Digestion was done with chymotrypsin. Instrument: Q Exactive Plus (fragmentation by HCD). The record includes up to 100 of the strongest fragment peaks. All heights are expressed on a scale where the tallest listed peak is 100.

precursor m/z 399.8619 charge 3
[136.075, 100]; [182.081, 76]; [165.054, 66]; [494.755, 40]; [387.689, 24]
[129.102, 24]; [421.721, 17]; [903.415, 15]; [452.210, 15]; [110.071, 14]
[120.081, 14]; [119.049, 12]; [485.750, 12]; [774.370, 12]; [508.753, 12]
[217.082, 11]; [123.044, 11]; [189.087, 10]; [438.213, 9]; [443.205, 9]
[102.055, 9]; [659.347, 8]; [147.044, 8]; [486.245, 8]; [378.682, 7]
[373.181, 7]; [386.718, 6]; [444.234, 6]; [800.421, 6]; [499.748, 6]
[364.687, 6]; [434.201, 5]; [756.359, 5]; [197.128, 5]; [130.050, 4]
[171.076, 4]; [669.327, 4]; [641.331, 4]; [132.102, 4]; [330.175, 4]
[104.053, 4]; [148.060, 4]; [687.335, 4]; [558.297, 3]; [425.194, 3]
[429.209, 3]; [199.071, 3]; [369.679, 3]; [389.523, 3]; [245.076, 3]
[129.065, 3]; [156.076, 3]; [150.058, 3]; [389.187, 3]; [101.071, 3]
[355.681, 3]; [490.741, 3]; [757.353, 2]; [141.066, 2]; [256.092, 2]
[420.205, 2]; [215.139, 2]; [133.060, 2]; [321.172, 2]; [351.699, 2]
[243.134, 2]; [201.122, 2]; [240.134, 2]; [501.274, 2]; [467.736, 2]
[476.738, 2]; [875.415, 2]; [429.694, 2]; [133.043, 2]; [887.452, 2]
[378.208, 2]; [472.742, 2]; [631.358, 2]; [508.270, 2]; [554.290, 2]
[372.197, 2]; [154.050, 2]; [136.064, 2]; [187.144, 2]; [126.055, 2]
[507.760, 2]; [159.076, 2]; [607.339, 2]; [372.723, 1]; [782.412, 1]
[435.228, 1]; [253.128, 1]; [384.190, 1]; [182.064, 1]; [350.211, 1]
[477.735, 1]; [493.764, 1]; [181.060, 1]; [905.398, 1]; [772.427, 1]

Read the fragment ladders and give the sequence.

The neutral mass calculated from the precursor m/z 399.8619 and charge 3+ is 1196.564 Da.

b fragments, read from the N-terminus, starting with one proton (1.007):
b2 217.082: +216.075 = a mass that would fit D + T, or E + S
b3 373.181: +156.099 = R
b4 501.274: +128.093 = K
b5 558.297: +57.023 = G
b6 659.347: +101.050 = T
b7 774.370: +115.023 = D
b8 903.415: +129.045 = E
The whole peptide (MH+ - H2O) lies 276.15 above the last b ion, matching a mass that would fit L/I + Y

That gives <gap 216.075>RKGTDE<gap 276.15>; these steps do not settle the rest.

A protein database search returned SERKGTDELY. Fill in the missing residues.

SE weighs 216.075, for the gap of 216.075.
LY weighs 276.147, for the gap of 276.15.
Peptide mass: 1196.567 Da (calculated).

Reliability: 99%
Annotation: 102.055 [immonium E], 136.075 [immonium Y], 141.066 [internal GT-H2O], 159.076 [internal GT], 182.081 [y1+], 189.087 [a2+], 199.071 [b2-H2O+], 215.139 [internal EL-CO], 217.082 [b2+], 243.134 [internal EL], 245.076 [internal DE], 321.172 [b6-H2O++], 330.175 [b6++], 373.181 [b3+], 378.682 [b7-H2O++], 387.689 [b7++], 443.205 [b8-H2O++], 452.210 [b8++], 499.748 [b9-H2O++], 501.274 [b4+], 508.753 [b9++], 558.297 [b5+], 641.331 [b6-H2O+], 659.347 [b6+], 756.359 [b7-H2O+], 757.353 [b7-NH3+], 774.370 [b7+], 875.415 [a8+], 903.415 [b8+]